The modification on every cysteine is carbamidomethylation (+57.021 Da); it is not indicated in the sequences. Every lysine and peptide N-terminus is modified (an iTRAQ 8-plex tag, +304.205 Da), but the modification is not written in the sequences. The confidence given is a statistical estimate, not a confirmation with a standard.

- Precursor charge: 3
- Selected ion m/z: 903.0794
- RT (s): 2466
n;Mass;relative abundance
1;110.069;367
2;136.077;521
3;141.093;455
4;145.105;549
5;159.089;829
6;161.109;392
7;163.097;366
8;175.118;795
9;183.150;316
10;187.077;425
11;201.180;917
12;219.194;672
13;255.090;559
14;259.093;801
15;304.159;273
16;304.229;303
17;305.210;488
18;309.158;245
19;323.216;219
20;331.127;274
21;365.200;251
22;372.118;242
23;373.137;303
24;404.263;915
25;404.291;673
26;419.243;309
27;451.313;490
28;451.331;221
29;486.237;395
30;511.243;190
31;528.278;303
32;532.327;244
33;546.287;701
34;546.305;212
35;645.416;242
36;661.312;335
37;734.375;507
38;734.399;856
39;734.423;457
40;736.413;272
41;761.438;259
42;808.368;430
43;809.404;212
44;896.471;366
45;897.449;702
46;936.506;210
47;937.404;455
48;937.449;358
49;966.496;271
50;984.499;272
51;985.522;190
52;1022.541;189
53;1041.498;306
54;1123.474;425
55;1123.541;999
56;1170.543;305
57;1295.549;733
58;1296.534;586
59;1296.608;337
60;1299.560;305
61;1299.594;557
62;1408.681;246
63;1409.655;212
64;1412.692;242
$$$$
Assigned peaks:
y1	175.118
y2	304.159
y4	546.287
y5	661.312
y6	808.368
y10	1295.549
b4	734.399
b5	897.449
b6	984.499
b7	1041.498
b8	1170.543
b9	1299.594
b10	1412.692
y4-H2O	528.278
b6-H2O	966.496
Imm-Y	136.077
Imm-W	159.089
whole tag	305.210
Putative peptide: VSQDYSGEEIGDWEFDELER, probability 0.99
Monoisotopic mass: 2706.2240 Da
Error: -2.8 ppm
Explained intensity: 33%
Stretches of unproven order: V1-D4, G11-E14, E17-L18

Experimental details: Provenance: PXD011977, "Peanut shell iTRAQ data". Source species: Arachis hypogaea. Conditions of this sample: run type: fraction series; material: shell; extract: high-pH reversed-phase peptide fraction; itraq channels: mixed treatment conditions. enzyme=trypsin. Which instrument? TripleTOF 5600.